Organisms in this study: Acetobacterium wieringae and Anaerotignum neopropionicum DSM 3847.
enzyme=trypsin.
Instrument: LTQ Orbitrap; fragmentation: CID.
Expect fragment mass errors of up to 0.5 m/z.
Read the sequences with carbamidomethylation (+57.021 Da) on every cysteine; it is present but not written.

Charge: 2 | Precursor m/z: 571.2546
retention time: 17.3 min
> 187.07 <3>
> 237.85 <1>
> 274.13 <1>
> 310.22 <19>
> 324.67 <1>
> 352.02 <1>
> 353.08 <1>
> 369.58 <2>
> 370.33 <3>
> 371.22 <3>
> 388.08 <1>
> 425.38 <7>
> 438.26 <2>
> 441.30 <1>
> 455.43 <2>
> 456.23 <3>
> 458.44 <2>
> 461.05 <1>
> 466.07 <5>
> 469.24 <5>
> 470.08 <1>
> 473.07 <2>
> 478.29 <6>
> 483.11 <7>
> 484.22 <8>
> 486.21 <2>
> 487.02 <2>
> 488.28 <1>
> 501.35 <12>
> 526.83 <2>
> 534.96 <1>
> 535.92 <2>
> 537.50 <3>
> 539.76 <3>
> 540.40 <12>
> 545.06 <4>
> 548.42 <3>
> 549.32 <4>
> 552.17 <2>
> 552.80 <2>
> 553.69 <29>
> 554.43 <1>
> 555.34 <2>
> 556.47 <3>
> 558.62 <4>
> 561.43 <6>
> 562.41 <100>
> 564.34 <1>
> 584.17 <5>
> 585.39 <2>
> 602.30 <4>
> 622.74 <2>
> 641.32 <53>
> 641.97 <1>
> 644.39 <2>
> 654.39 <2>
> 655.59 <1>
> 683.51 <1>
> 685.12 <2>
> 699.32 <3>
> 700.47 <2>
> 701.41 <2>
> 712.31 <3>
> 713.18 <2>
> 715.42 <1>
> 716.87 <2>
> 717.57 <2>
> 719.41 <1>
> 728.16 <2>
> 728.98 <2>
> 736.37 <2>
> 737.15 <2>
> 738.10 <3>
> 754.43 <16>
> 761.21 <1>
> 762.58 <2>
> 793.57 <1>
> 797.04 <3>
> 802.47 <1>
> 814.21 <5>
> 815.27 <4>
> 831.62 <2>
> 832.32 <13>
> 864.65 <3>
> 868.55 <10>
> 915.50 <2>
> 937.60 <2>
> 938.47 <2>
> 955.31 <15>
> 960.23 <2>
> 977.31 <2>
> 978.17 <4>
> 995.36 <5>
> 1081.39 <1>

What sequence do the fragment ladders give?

The precursor ion (m/z 571.2546, charge 2+) has a neutral mass of 1140.495 Da.

Beginning at water plus a proton (19.018), read the y ions from the C-terminus:
y2 310.22: +291.20 = possibly C(+57.02) + M, or K/Q + Y (order not shown)
y3 425.38: +115.16 = D
y4 540.40: +115.02 = D
y5 641.32: +100.92 = T
y6 754.43: +113.11 = L/I
y7 868.55: +114.12 = N
y8 955.31: +86.76 = S
From the final y ion to the whole peptide (MH+): 186.19 = possibly W, or A + D, or E + G, or S + V (order not shown)

b fragments, read from the N-terminus, starting with one proton (1.007):
b(n) 187.07: +186.06 = possibly W, or A + D, or E + G, or S + V (order not shown)
b(n) 501.35: +314.28 = possibly K/Q + W (order not shown)
b(n) 602.30: +100.95 = T
b(n) 832.32: +230.02 = possibly D + D, or E + T, or M + V (order not shown)
b(n) 995.36: +163.04 = Y
Last b ion to whole peptide (MH+, less water): 128.13 = K/Q

Together the steps give (186.06 Da)SNLTDDY(K/Q), with each open stretch written as its mass. Leu and Ile weigh the same, so both are written L.

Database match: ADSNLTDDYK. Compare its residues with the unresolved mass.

The gap of 186.06 is AD, calculated 186.064.
Peptide mass: 1140.493 Da (calculated).

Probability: 0.99
Peak labels: {"562.41": "prec-H2O²⁺", "641.32": "y5", "310.22": "y2", "754.43": "y6", "955.31": "y8", "832.32": "b8", "501.35": "b5", "540.40": "y4", "868.55": "y7", "484.22": "b5-NH3", "425.38": "y3", "478.29": "y8²⁺", "814.21": "b8-H2O", "584.17": "b6-H2O", "995.36": "b9", "602.30": "b6", "370.33": "b4-H2O", "699.32": "b7-H2O", "187.07": "b2", "535.92": "y9²⁺"}